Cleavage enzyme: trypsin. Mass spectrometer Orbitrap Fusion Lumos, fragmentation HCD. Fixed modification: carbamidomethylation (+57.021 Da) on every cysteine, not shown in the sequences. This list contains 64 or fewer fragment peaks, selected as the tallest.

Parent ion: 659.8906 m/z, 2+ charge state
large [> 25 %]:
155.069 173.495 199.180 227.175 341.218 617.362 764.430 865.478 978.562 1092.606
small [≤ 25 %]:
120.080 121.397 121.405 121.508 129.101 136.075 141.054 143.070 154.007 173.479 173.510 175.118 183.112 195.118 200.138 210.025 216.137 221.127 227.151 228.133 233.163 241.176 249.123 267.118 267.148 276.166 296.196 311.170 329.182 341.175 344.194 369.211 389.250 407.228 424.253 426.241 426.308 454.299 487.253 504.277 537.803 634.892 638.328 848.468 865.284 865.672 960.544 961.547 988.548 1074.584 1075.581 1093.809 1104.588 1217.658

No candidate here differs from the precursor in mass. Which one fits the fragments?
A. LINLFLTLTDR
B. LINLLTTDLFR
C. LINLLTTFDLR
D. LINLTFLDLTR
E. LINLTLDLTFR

Answer D: LINLTFLDLTR.

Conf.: very strong, 99%
Marked peaks:
- y_7, 865.478
- a_2, 199.180
- y_9, 1092.606
- y_6, 764.430
- b_3, 341.218
- b_2, 227.175
- y_8, 978.562
- y_5, 617.362
- y_3, 389.250
- internal IN, 228.133
- internal IN-CO, 200.138
- y_4, 504.277
- y_9-NH3, 1075.581
- y_1, 175.118
- internal NLT-H2O, 311.170
- y_9-H2O, 1074.584
- a_4, 426.308
- Imm-F, 120.080
- internal NLT, 329.182
- y_2, 276.166
- y_9-H2O++, 537.803
- internal TF, 249.123
- b_4, 454.299
- y_4-NH3, 487.253
- y_8-H2O isotope, 961.547
- y_8-H2O, 960.544
- internal TF-CO, 221.127